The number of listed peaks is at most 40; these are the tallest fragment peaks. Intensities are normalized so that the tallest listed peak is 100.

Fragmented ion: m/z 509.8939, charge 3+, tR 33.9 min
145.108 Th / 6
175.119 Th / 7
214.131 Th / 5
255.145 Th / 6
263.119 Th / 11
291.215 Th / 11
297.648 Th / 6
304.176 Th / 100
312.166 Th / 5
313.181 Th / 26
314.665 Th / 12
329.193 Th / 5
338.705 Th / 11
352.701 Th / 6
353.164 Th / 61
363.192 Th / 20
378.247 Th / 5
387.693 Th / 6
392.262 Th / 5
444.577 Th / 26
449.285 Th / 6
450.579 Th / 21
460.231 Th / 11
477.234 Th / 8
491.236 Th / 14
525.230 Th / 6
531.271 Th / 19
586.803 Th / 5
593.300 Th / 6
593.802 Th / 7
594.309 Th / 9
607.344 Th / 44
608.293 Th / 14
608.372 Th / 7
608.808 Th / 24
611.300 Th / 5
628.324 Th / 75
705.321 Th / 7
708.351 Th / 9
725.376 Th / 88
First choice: [+144.1021]-S[+79.9663]RGPT[+79.9663]PPAMGPR (confidence 99%)
Modified residues: an iTRAQ 4-plex tag on the N-terminus, phosphorylation on S1 and phosphorylation on T5
Explained intensity: 50%
Bond coverage: 7 of 11
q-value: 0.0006
Taxon: Homo sapiens
Precursor neutral mass: 1526.660 Da
What each peak is:
145.108 Th / 6 tag ion
175.119 Th / 7 y1
214.131 Th / 5 b3-H3PO4^2+
255.145 Th / 6 y2-NH3
263.119 Th / 11 b3^2+
291.215 Th / 11 none
297.648 Th / 6 none
304.176 Th / 100 none
312.166 Th / 5 y3-NH3
313.181 Th / 26 none
314.665 Th / 12 y6^2+
329.193 Th / 5 y3
338.705 Th / 11 none
352.701 Th / 6 none
353.164 Th / 61 b5-H3PO4^2+
363.192 Th / 20 y7^2+
378.247 Th / 5 none
387.693 Th / 6 none
392.262 Th / 5 none
444.577 Th / 26 none
449.285 Th / 6 none
450.579 Th / 21 none
460.231 Th / 11 y4
477.234 Th / 8 precursor-H3PO4^3+
491.236 Th / 14 none
525.230 Th / 6 b3
531.271 Th / 19 y5
586.803 Th / 5 none
593.300 Th / 6 none
593.802 Th / 7 none
594.309 Th / 9 none
607.344 Th / 44 none
608.293 Th / 14 none
608.372 Th / 7 none
608.808 Th / 24 none
611.300 Th / 5 y6-NH3
628.324 Th / 75 y6
705.321 Th / 7 b5-H3PO4
708.351 Th / 9 y7-NH3
725.376 Th / 88 y7

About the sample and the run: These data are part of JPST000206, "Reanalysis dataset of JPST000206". Organism(s): Homo sapiens. Conditions of this sample: strain: HCT116; material: cells; extract: IMAC phosphopeptide enrichment; itraq mix: metastatic clone (116, 117) and non-metastatic parent clone (114, 115). For digestion, trypsin was used. Instrument of acquisition: LTQ Orbitrap Velos.